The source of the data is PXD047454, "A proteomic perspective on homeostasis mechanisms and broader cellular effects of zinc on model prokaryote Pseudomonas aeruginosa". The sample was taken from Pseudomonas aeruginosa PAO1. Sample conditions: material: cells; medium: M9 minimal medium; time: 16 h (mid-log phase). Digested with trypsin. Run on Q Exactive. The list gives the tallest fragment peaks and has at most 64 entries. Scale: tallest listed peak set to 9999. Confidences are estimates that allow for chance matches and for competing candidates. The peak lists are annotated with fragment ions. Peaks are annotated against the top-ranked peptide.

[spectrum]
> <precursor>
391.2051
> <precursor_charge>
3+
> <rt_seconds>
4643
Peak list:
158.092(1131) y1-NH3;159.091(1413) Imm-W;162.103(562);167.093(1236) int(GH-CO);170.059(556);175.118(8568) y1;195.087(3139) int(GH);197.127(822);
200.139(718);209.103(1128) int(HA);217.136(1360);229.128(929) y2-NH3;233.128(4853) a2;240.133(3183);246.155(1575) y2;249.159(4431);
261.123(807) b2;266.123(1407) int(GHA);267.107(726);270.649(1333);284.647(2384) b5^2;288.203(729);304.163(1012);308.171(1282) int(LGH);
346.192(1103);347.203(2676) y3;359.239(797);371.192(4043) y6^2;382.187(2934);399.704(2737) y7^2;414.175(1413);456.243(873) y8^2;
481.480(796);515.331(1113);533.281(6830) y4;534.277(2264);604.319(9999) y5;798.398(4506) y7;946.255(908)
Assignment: PYLGHAWTAR, probability 0.99
PTMs: none; Precursor error: +0.0 ppm; Intensity explained: 70%; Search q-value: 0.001; Protein's organism: Pseudomonas aeruginosa; Neutral mass: 1170.593 Da